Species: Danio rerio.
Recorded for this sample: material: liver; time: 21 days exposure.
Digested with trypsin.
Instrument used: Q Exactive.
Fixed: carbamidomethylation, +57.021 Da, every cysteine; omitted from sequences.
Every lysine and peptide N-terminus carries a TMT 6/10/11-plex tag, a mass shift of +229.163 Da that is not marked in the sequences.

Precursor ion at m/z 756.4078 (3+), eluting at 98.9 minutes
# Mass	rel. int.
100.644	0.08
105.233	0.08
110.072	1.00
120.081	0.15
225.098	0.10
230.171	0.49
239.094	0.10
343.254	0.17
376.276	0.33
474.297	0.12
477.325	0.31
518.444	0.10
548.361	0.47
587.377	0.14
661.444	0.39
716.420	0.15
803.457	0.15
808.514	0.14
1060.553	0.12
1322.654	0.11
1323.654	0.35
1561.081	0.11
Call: LMLESQEFDHFLATK - 0.99
Modified residues: only the fixed ones; Precursor mass error: -2.5 ppm; Matched intensity: 82%; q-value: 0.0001; From protein: 2-oxoadipate dehydrogenase complex component E1 (dhtkd1, Q5PRA2); Measured neutral mass: 2266.202 Da; Order not fixed by the main ion series: Q6-E7, F8-D9
Marked peaks:
376.276 → y1
477.325 → y2
548.361 → y3
661.444 → y4
808.514 → y5
343.254 → b1
474.297 → b2
587.377 → b3
716.420 → b4
803.457 → b5
1060.553 → b7
1322.654 → b9
110.072 → H immonium
120.081 → F immonium
230.171 → tag ion